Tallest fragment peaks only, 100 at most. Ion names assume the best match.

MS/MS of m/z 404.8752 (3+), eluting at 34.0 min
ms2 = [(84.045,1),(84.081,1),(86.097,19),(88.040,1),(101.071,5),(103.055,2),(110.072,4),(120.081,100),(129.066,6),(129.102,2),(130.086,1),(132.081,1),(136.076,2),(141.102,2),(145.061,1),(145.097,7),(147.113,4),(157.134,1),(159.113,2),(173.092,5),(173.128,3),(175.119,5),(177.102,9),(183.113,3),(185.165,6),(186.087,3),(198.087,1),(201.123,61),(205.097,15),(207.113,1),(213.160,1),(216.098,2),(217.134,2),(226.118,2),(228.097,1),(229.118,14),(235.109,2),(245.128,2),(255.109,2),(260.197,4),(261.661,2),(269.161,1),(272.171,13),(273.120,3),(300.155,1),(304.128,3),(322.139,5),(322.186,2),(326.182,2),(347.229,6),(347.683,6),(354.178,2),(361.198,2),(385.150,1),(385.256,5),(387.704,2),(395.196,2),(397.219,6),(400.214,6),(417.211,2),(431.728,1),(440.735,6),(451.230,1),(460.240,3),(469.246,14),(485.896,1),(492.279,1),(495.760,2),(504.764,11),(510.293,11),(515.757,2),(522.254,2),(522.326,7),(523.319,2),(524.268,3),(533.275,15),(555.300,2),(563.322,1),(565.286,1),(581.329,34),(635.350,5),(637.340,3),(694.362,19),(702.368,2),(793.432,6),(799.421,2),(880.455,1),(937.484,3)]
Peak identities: y1+ (175.119), y2+ (272.171), y3+ (385.256), y4++ (261.661), y5+ (637.340), y6+ (694.362), y6++ (347.683), y7+ (793.432), y7++ (397.219), y8+ (880.455), y8++ (440.735), y9+ (937.484), y9++ (469.246), y10++ (504.764), y11++ (533.275), b2+ (205.097), y8-H2O++ (431.728), y9-H2O++ (460.240), y10-H2O++ (495.760), y11-H2O++ (524.268), a2+ (177.102), int GA-CO (101.071), int GA (129.066), int GS (145.061), int GAG (186.087), int AGS-H2O (198.087), int AGS (216.098), int GAGS (273.120), imm(L/I) (86.097), imm(D) (88.040), imm(H) (110.072), imm(F) (120.081)
Proposed sequence: FGAGSVGDHLPR, very high
Modified residues: none; Elemental formula: C53H81N17O16; Bonds covered: 11 of 11; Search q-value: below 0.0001; From protein: Phospho-2-dehydro-3-deoxyheptonate aldolase (Pden_3934, A1B906); Location: 343-354; Taxon: Paracoccus denitrificans; Observed mass: 1211.604 Da
Probable second peptide in the scan: LVEAPFTAHAR, 3+, precursor 404.56. Ions: b2+ (213.160), b5+ (510.293), y5+ (555.300), y6+ (702.368), y7+ (799.421)

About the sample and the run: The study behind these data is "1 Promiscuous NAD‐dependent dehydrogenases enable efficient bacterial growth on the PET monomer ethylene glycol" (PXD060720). The origin of the sample is Paracoccus denitrificans SD1. Sample conditions: material: cells. The digesting enzyme was trypsin. MS instrument: Orbitrap Exploris 480 | fragmentation: HCD.